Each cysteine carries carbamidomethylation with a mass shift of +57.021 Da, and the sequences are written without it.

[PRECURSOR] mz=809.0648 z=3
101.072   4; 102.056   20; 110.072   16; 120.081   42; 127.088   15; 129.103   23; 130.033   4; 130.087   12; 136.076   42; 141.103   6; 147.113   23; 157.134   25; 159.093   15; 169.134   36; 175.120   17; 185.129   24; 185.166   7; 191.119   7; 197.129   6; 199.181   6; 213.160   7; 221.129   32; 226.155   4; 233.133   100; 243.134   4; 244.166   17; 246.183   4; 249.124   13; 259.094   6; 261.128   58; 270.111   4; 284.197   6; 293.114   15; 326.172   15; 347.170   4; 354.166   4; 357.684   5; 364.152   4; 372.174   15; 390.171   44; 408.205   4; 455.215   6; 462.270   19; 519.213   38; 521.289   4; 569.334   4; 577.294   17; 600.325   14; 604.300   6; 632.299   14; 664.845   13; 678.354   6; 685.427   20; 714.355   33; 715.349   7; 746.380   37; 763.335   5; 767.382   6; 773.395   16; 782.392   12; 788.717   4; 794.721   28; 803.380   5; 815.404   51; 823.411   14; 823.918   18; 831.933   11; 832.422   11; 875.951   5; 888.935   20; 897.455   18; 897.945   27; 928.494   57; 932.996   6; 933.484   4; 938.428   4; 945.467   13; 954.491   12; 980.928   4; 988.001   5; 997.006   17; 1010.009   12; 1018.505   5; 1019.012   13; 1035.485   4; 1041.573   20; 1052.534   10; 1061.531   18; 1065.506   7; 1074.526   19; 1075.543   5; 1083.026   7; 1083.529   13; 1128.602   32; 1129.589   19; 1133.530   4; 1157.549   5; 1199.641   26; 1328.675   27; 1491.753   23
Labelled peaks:
- y1 +R, 175.12
- y4 +SSI, 462.27
- y5 +D, 577.29
- y6 +H, 714.36
- y6 2+, 357.68
- y7 +T, 815.40
- y7 2+, 408.21
- y8 +L, 928.49
- y9 +I, 1041.57
- y9 2+, 521.29
- y10 +S, 1128.60
- y11 +A, 1199.64
- y11 2+, 600.33
- y12 +E, 1328.68
- y12 2+, 664.85
- y13 +Y, 1491.75
- y13 2+, 746.38
- y14 2+ +K[Carbamyl], 831.93
- y15 2+ +M, 897.46
- y17 2+ +EI, 1018.51
- y18 2+ +E, 1083.03
- b2 +M[Oxidation]L, 261.13
- b3 +E, 390.17
- b4 +E, 519.21
- b5 +I, 632.30
- b6 +M, 763.34
- y14-NH3 2+, 823.41
- y15-NH3 2+, 888.94
- y16-NH3 2+, 945.47
- y17-NH3 2+, 1010.01
- y18-NH3 2+, 1074.53
- b2-CH4SO, 197.13
- b3-CH4SO, 326.17
- b4-CH4SO, 455.22
- a2, 233.13
- a5, 604.30
- internal-LE, 243.13
- internal-EE, 259.09
- internal-YE, 293.11
- internal-YEA, 364.15
- immonium E, 102.06
- immonium H, 110.07
- immonium Y, 136.08
- y14-NH3 2+ iso1, 823.92
- y18 2+ iso1, 1083.53
Putative IDs:
  M[Oxidation]LEEIMK[Carbamyl]YEASILTHDSSIR - 99%
Modified residues: oxidation on M1 and carbamylation on K7 | Share of listed intensity explained: 59% | Backbone bonds with an ion: 16 of 19 | Protein: Fibrinogen gamma chain (FGG, P02679) | Species: Homo sapiens | Observed mass: 2424.173 Da | Order not shown by the fragments: M1-L2, S17-I19

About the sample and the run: Species: Homo sapiens. The proteins were cleaved with trypsin. The spectra were recorded with HCD fragmentation.